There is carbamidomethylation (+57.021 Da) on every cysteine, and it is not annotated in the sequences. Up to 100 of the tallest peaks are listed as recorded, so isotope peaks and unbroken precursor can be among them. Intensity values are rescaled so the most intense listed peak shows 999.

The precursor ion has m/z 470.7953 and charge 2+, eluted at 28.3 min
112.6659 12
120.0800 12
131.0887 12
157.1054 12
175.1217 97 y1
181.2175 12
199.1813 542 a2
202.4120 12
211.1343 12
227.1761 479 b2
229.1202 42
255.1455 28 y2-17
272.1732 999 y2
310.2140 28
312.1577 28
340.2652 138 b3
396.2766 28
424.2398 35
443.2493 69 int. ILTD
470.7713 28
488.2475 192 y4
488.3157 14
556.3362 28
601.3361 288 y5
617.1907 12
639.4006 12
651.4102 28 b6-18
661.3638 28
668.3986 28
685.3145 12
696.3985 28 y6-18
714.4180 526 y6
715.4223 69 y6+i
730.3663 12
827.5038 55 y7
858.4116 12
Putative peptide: LLILTDPR
Match confidence: 0.99
Mods: none | Formula: C43H77N11O12 | Monoisotopic mass: 939.5753 Da | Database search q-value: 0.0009 | Observed mass: 939.576 Da | Residues whose order the peaks leave open: T5-D6

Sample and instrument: The sample material stems from Cicer arietinum. Peptides were produced with trypsin as the protease. MS used: TripleTOF 6600.